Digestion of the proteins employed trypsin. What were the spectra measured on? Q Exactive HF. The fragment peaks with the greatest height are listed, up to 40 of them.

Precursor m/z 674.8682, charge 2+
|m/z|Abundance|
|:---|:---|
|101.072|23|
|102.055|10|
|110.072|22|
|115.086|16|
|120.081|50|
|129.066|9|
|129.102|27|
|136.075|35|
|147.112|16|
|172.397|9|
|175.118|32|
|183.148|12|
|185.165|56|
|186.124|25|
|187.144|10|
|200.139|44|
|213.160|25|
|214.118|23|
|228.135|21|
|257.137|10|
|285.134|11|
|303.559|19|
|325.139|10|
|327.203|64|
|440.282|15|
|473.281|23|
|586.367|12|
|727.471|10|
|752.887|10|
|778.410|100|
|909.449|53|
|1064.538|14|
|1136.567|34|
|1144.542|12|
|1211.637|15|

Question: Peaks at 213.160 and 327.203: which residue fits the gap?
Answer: The step is 114.043; asparagine (N) has residue mass 114.043 and matches it.

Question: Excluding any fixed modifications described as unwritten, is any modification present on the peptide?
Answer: No reportable modification.

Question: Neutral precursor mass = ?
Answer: It is 1347.722 Da, since (m/z − 1.00728) × 2 gives that value.

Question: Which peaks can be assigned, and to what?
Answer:
175.118 y1+ +R
778.410 y6+
909.449 y7+ +M
1136.567 y9+ +NI
213.160 b2+ +LV
327.203 b3+ +N
440.282 b4+ +I
185.165 a2+
186.124 internal-VN-CO
200.139 internal-NI-CO
214.118 internal-VN
228.135 internal-NI
102.055 E immonium
136.075 Y immonium

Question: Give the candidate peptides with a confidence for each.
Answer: LVNIMPYELTR (confidence 0.99)